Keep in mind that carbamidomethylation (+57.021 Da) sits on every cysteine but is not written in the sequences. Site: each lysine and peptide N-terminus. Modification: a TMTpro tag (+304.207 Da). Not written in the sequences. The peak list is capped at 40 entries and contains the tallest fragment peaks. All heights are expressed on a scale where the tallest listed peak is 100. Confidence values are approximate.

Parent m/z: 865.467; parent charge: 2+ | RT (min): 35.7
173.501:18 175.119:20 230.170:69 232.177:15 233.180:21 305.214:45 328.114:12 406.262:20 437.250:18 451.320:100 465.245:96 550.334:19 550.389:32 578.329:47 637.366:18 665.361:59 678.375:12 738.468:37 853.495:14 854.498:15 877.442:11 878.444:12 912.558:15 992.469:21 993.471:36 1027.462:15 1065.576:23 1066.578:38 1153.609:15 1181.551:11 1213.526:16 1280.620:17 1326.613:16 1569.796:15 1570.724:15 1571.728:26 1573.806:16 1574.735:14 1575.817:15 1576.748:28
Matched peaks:
m/z 451.320: y1
m/z 550.389: y2
m/z 738.468: y4
m/z 853.495: y5
m/z 1065.576: y7
m/z 465.245: b1
m/z 578.329: b2
m/z 665.361: b3
m/z 877.442: b5
m/z 992.469: b6
m/z 437.250: a1
m/z 550.334: a2
m/z 637.366: a3
m/z 328.114: int(PDD)
m/z 305.214: cleaved tag
m/z 854.498: y5 13C
m/z 878.444: b5 13C
Sequence: CLSPDDSTVK - 99%
Molecular formula: C61[13C]14H126N14[15N]4O25S
Bonds covered: 7 of 9
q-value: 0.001

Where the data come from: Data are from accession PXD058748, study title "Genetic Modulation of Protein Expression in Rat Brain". The sample was prepared from Rattus norvegicus. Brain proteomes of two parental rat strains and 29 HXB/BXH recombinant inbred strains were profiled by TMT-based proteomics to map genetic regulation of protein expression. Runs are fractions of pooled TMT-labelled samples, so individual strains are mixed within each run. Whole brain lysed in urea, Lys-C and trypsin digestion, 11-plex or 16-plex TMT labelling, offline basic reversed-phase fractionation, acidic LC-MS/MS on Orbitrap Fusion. Conditions of this sample: material: whole brain. Protease for the digest: trypsin. Instrument: Orbitrap Fusion, HCD.